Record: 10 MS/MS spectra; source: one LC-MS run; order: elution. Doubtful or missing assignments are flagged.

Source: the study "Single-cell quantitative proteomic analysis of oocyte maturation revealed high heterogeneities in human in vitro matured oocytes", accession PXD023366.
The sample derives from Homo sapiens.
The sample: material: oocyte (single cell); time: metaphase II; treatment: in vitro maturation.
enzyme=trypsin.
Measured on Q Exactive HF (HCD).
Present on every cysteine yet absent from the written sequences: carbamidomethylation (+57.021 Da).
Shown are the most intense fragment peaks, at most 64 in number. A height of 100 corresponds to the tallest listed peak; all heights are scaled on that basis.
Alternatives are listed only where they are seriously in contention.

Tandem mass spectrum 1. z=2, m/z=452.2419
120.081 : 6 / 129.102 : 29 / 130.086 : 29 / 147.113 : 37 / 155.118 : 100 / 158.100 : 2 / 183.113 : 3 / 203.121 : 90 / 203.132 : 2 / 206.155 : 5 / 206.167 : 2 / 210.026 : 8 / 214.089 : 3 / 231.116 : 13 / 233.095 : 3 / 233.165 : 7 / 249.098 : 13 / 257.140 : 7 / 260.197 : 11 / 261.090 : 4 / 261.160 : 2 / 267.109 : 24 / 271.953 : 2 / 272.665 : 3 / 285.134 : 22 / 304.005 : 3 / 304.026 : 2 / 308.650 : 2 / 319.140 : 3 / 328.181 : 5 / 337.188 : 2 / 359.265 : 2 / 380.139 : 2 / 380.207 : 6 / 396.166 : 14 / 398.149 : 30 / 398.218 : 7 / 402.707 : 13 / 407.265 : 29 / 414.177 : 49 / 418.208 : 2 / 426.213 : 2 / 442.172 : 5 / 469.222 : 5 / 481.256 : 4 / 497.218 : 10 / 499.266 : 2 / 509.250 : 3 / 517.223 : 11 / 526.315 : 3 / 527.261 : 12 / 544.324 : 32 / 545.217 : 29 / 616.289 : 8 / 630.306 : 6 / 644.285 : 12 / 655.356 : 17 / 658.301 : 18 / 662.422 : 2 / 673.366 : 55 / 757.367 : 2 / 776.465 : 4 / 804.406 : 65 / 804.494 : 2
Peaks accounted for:
147.11 y1 +K
260.20 y2 +I
407.27 y3 +F
544.32 y4 +H
272.67 y4++
673.37 y5 +E
337.19 y5++
804.41 y6 +M
402.71 y6++
231.12 b2 +VM
497.22 b4 +EH
644.29 b5 +F
757.37 b6 +I
129.10 y1-H2O
130.09 y1-NH3
526.32 y4-H2O
655.36 y5-H2O
328.18 y5-H2O++
203.12 a2
469.22 a4
616.29 a5
233.10 internal-ME-CO
233.17 internal-FI-CO
249.10 internal-EH-H2O
257.14 internal-HF-CO
261.09 internal-ME
261.16 internal-FI
267.11 internal-EH
285.13 internal-HF
380.14 internal-MEH-H2O
396.17 internal-EHF-H2O
398.15 internal-MEH
398.22 internal-HFI
414.18 internal-EHF
527.26 internal-EHFI
545.22 internal-MEHF
120.08 imm F
ID: VMEHFIK
Estimated probability: 99%
Precursor error: +0.9 ppm | Bonds covered: 6 of 6 | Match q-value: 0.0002 | Protein match: Endoplasmic reticulum chaperone BiP (HSPA5, P11021) | Precursor neutral mass: 902.469 Da | Residues the ladder does not order: none

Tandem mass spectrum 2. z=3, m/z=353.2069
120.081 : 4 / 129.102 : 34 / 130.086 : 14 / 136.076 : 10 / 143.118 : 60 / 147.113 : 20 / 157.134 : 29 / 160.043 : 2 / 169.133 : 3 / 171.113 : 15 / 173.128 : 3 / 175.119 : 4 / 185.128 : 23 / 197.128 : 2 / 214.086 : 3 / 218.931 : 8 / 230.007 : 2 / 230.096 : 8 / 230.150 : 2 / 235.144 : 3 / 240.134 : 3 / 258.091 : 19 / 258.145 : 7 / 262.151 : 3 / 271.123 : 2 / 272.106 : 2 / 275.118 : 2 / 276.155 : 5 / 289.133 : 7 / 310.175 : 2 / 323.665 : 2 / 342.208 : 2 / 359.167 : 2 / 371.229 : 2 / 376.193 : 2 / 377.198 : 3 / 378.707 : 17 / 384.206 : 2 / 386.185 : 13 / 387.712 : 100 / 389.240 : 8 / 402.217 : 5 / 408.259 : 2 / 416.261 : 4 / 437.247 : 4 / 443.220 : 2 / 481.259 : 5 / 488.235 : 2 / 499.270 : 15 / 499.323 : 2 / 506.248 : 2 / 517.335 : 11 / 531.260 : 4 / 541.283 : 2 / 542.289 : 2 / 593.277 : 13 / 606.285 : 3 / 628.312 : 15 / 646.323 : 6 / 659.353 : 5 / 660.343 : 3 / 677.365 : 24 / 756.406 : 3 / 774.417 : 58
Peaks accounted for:
147.11 y1 +K
276.16 y2 +E
389.24 y3 +L
517.34 y4 +K
677.37 y5 +C
774.42 y6 +P
387.71 y6++
437.25 y7++ +V
185.13 b2 +LA
541.28 b5 +VPC
129.10 y1-H2O
130.09 y1-NH3
258.15 y2-H2O
371.23 y3-H2O
499.32 y4-H2O
659.35 y5-H2O
660.34 y5-NH3
756.41 y6-H2O
378.71 y6-H2O++
157.13 a2
143.12 internal-AV-CO
169.13 internal-VP-CO
171.11 internal-AV
197.13 internal-VP
230.10 internal-PC-CO
258.09 internal-PC
289.13 internal-CK
386.19 internal-PCK
402.22 internal-CKL
499.27 internal-PCKL
531.26 internal-CKLE
628.31 internal-PCKLE
ID: LAVPCKLEK
Estimated probability: 99%
Precursor error: -1.2 ppm | Bonds covered: 7 of 8 | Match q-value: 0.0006 | Protein match: Transducin-like enhancer protein 6 (TLE6, Q9H808) | Precursor neutral mass: 1056.599 Da | Residues the ladder does not order: L1-A2

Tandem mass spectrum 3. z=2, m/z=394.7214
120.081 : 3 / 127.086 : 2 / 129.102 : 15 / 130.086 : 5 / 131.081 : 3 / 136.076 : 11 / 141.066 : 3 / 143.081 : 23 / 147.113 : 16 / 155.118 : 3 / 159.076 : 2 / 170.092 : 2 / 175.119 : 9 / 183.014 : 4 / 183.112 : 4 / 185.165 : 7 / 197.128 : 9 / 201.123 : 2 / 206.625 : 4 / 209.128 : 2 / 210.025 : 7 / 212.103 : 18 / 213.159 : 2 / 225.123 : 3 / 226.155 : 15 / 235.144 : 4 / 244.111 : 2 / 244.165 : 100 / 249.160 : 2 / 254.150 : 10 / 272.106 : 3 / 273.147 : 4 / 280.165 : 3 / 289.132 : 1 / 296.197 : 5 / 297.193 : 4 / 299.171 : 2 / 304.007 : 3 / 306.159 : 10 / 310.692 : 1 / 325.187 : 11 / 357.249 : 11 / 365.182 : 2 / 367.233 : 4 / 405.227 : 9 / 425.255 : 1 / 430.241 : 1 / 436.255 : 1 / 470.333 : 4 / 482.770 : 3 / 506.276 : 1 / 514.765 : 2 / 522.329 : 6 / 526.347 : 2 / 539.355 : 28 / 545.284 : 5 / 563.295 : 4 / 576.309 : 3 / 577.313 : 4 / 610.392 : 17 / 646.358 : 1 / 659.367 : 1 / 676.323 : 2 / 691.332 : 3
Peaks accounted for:
175.12 y1 +R
506.28 y4 +FSP
563.30 y5 +G
226.16 b2 +KP
430.24 b4 +GF
545.28 y5-H2O
273.15 y5-H2O++
209.13 b2-NH3
206.63 b4-H2O++
120.08 imm F
ID: KPGFSPR
Estimated probability: 60%
Precursor neutral mass: 787.428 Da

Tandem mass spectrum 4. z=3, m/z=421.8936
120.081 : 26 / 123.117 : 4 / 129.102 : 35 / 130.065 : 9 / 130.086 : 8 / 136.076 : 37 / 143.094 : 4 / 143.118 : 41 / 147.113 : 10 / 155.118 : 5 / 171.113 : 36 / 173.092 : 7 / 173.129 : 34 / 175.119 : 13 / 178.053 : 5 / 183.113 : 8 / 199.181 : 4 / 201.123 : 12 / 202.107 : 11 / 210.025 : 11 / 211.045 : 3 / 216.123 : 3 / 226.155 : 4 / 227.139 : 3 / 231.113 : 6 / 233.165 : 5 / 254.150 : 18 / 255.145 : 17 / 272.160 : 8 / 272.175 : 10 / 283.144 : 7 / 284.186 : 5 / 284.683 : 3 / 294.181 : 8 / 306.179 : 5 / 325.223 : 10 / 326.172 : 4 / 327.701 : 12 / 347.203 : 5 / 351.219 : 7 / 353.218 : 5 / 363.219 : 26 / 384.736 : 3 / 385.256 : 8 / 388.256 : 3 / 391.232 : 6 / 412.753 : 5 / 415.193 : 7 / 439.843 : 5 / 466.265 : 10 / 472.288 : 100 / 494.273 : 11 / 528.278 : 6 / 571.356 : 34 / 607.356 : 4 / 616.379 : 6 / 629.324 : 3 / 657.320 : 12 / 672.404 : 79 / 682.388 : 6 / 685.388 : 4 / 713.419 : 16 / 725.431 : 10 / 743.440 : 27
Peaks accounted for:
175.12 y1 +R
347.20 y3 +TA
494.27 y4 +F
607.36 y5 +I
415.19 b3 +REE
528.28 b4 +L
657.32 b5 +E
629.32 a5
120.08 imm F
ID: REELEIFTAR
Estimated probability: 90%
Precursor error: -2.3 ppm | Bonds covered: 6 of 9 | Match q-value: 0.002 | Protein match: Glycoprotein hormone alpha-2 (GPHA2, Q96T91) | Precursor neutral mass: 1262.659 Da | Residues the ladder does not order: R1-E3, T8-A9
Likely also present: VATVSLPR [z=2] - b2 171.11, b3 272.16, y3 385.26, y4 472.29, y5 571.36, y6 672.40, y7 743.44

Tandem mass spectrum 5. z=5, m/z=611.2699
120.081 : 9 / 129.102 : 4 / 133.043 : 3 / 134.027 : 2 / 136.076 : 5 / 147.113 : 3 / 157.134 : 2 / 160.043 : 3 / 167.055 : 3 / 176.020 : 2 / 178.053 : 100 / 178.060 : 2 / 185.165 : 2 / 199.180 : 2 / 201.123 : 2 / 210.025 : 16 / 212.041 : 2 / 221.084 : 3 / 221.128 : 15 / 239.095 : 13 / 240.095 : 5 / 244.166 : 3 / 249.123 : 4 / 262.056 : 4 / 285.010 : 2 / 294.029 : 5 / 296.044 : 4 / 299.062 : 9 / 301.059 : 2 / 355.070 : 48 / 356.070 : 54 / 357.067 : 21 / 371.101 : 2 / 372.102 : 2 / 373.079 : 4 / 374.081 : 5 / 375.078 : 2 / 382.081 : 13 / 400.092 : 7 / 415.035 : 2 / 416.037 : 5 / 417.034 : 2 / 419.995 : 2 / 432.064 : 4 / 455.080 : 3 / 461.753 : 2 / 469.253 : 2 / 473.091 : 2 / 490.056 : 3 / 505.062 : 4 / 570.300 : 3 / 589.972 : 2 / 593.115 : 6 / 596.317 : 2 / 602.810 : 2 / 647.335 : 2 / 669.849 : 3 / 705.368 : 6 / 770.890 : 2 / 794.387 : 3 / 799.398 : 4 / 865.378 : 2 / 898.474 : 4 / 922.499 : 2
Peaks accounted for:
147.11 y1 +K
469.25 y4 +GHQ
570.30 y5 +T
898.47 y8 +SQL
596.32 y11++ +GHV
669.85 y12++ +F
705.37 y13++ +A
770.89 y14++ +M
799.40 y15++ +G
249.12 b2 +TF
129.10 y1-H2O
221.13 a2
120.08 imm F
133.04 imm C(cam)
136.08 imm Y
ID: TFVQHYECDDCGMAFGHVSQLTGHQK
Estimated probability: 90%
Precursor error: +2.3 ppm | Bonds covered: 10 of 25 | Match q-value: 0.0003 | Protein match: Zinc finger protein 840 (ZNF840P, A6NDX5) | Precursor neutral mass: 3051.313 Da | Residues the ladder does not order: T1-F2, V3-C11, G16-V18, S19-L21, G23-Q25

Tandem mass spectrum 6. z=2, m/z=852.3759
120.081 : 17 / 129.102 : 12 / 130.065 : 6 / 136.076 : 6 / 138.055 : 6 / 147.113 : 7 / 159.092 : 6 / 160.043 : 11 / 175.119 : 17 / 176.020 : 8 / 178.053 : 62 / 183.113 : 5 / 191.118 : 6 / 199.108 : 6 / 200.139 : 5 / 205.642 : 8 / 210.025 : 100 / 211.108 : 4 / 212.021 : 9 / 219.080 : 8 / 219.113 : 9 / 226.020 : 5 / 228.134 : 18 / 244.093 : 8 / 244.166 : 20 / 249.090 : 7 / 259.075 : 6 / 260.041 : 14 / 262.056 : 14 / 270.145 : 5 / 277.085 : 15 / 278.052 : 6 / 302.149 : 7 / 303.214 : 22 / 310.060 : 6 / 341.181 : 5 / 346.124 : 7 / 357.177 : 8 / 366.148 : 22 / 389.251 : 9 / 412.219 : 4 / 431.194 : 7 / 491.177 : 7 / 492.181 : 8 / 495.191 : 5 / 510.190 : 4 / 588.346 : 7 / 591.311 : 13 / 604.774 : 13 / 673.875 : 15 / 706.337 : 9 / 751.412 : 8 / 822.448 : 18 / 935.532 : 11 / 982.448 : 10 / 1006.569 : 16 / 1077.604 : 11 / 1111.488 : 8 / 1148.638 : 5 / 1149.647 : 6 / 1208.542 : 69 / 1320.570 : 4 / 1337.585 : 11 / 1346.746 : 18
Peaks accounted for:
175.12 y1 +R
389.25 y3 +TL
591.31 y5 +SD
706.34 y6 +D
982.45 y8 +EF
1111.49 y9 +E
1208.54 y10 +P
604.77 y10++
1337.59 y11 +E
219.11 b2 +FA
366.15 b3 +M(ox)
495.19 b4 +E
1320.57 y11-NH3
302.15 b3-CH4SO
431.19 b4-CH4SO
191.12 a2
120.08 imm F
ID: FAM(ox)EPEEFDSDTLR picked at isotope +1
Estimated probability: 90%
Bonds covered: 9 of 13 | Precursor neutral mass: 1702.737 Da (M+1 peak) | Residues the ladder does not order: F1-A2, E7-F8, S10-D11, T12-L13

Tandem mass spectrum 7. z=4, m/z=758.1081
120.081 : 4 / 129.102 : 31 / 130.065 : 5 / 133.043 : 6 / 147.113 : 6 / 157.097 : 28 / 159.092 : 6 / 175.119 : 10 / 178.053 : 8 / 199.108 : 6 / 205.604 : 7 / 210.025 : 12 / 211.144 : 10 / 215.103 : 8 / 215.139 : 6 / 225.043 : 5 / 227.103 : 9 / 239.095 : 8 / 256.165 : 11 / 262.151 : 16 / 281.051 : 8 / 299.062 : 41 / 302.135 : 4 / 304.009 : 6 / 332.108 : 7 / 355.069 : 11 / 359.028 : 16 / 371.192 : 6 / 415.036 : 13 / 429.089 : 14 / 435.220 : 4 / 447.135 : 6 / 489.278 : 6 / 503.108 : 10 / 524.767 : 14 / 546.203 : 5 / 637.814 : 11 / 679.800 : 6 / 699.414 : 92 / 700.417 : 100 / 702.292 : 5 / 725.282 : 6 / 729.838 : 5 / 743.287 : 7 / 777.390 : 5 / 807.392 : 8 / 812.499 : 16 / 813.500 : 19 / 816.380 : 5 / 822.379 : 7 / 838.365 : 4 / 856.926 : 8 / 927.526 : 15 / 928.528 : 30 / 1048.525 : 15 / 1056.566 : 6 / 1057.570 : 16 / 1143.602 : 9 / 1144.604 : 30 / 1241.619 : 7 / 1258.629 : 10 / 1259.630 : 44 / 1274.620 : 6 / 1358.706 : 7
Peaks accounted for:
147.11 y1 +K
435.22 y4 +SNS
807.39 y14++
856.93 y15++ +V
743.29 b6
129.10 y1-H2O
725.28 b6-H2O
838.37 b7-H2O
133.04 imm C(cam)
159.09 imm W
ID: M(ox)HAWNSICSTLVTNENLHELDLSNSK
Estimated probability: 60%
Precursor neutral mass: 3028.403 Da

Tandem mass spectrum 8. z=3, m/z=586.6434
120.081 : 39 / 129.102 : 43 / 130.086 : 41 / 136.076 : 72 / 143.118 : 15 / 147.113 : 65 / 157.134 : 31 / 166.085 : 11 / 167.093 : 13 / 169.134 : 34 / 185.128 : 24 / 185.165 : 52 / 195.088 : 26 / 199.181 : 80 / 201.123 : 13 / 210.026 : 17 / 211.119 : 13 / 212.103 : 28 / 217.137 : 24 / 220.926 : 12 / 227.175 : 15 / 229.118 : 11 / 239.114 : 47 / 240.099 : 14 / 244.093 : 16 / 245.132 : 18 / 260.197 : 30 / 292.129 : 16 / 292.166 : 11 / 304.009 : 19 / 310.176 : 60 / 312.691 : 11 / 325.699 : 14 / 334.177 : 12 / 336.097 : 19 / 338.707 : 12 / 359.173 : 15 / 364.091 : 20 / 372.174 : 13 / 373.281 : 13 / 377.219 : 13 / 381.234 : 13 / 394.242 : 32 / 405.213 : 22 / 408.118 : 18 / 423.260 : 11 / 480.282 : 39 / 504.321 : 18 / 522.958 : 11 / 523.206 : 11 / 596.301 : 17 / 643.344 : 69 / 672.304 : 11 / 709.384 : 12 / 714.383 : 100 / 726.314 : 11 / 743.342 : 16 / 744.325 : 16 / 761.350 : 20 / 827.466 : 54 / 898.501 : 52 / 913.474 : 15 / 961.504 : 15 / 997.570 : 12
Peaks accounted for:
147.11 y1 +K
310.18 y2 +Y
423.26 y3 +I
480.28 y4 +G
643.34 y5 +Y
714.38 y6 +A
827.47 y7 +L
898.50 y8 +A
997.57 y9 +V
245.13 b2 +LM
359.17 b3 +N
761.35 b7
129.10 y1-H2O
130.09 y1-NH3
292.17 y2-H2O
672.30 b6-H2O
743.34 b7-H2O
744.33 b7-NH3
217.14 a2
157.13 internal-AL-CO
185.13 internal-AL
244.09 internal-NE
292.13 internal-AYG
334.18 internal-YGI
405.21 internal-LAYG
136.08 imm Y
ID: LMNETTAVALAYGIYK
Estimated probability: 99%
Precursor error: +0.8 ppm | Bonds covered: 11 of 15 | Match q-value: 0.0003 | Precursor neutral mass: 1756.908 Da | Residues the ladder does not order: L1-M2, E4-A7

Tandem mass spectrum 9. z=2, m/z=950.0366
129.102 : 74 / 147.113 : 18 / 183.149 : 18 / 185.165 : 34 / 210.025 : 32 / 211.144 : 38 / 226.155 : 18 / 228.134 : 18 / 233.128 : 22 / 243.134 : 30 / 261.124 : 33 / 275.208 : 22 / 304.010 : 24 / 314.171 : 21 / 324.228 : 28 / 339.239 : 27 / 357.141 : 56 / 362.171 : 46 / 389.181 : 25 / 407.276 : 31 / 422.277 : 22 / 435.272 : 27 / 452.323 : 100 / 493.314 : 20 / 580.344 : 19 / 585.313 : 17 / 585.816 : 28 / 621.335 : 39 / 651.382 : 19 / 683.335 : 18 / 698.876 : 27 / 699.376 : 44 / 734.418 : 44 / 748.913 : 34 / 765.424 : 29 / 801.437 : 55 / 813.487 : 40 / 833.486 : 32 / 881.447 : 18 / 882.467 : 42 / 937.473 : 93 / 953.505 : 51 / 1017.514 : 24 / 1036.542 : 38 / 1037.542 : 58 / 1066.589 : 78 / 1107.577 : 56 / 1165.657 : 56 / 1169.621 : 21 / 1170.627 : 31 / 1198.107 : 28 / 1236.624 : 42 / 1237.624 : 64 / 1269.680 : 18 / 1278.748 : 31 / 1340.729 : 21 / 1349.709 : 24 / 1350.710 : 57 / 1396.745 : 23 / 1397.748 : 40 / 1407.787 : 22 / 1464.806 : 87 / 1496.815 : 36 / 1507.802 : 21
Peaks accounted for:
882.47 y8
953.51 y9 +A
1066.59 y10 +L
1165.66 y11 +V
1278.75 y12 +L
1407.79 y13 +E
1464.81 y14 +G
801.44 y15++ +H
435.27 b4
621.34 b6 +GE
734.42 b7 +L
833.49 b8 +V
407.28 a4
ID: ILAHGELVLATAISSFTR
Estimated probability: 90%
Precursor error: -2.1 ppm | Bonds covered: 8 of 17 | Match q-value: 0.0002 | Protein match: Transducin-like enhancer protein 6 (TLE6, Q9H808) | Precursor neutral mass: 1898.059 Da | Residues the ladder does not order: I1-A3, T11-R18

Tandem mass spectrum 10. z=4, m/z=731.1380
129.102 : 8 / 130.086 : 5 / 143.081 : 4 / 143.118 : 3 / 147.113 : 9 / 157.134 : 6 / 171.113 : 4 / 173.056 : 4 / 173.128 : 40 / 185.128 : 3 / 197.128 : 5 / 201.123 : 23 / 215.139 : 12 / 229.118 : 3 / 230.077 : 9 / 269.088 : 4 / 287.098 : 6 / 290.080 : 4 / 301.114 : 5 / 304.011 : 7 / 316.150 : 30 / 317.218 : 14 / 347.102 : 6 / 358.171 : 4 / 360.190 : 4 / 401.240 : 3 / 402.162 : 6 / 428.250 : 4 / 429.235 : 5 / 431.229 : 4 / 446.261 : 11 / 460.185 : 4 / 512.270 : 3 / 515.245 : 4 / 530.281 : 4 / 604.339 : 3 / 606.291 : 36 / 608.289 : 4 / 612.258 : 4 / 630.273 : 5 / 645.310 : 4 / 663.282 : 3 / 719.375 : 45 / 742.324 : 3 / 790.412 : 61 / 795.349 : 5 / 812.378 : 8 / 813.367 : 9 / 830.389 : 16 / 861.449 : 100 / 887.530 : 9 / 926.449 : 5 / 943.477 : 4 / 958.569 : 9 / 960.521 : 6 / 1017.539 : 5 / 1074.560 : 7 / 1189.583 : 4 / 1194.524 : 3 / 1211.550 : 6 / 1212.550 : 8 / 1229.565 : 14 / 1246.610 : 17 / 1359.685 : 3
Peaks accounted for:
147.11 y1 +K
604.34 y5
887.53 y8 +GLL
958.57 y9 +A
129.10 y1-H2O
130.09 y1-NH3
1189.58 y21-H2O++
215.14 a2
ID: ELALVNCHLSPIDCEVLAGLLTNNKK
Estimated probability: 60%
Precursor neutral mass: 2920.523 Da